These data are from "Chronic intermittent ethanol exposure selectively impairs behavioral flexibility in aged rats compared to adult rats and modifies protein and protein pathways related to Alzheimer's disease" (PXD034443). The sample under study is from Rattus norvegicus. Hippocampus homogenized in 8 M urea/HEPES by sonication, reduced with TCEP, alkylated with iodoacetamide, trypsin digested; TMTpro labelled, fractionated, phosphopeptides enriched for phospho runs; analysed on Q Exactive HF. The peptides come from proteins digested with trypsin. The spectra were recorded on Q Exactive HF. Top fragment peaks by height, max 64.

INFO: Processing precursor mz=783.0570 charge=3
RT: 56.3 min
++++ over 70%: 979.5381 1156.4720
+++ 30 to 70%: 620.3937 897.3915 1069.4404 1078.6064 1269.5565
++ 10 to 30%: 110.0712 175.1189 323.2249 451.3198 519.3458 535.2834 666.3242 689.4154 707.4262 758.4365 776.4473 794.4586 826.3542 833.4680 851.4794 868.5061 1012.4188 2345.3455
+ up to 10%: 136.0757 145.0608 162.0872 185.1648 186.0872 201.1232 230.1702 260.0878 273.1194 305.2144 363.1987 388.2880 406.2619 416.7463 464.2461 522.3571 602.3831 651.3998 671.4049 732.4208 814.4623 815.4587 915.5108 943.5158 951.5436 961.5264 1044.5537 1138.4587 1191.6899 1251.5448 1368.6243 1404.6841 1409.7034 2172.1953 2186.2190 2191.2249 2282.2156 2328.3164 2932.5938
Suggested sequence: [+304.2071]-TLTSSGQVISGDAC[+57.0215]MATSTR
Estimated confidence: firm
Alternatives: -
Theoretical neutral mass: 2346.1480 Da
Error: +0.5 ppm
Bond coverage: 18 of 19
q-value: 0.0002
Species: Rattus norvegicus
Precursor neutral mass: 2346.149 Da
Stretches of unproven order: S18-T19
Ion assignments:
m/z 145.06: int SG
m/z 175.12: y1+
m/z 186.09: int GQ
m/z 201.12: int IS
m/z 260.09: int SGD
m/z 273.12: int SGQ
m/z 305.21: intact tag
m/z 363.20: y3+
m/z 406.26: b1+
m/z 464.25: y4+
m/z 519.35: b2+
m/z 535.28: y5+
m/z 602.38: b3-H2O+
m/z 620.39: b3+
m/z 666.32: y6+
m/z 689.42: b4-H2O+
m/z 707.43: b4+
m/z 776.45: b5-H2O+
m/z 794.46: b5+
m/z 826.35: y7+
m/z 833.47: b6-H2O+
m/z 851.48: b6+
m/z 897.39: y8+
m/z 951.54: a7+
m/z 961.53: b7-H2O+
m/z 979.54: b7+
m/z 1012.42: y9+
m/z 1069.44: y10+
m/z 1078.61: b8+
m/z 1138.46: y11-H2O+
m/z 1156.47: y11+
m/z 1191.69: b9+
m/z 1251.54: y12-H2O+
m/z 1269.56: y12+
m/z 1368.62: y13+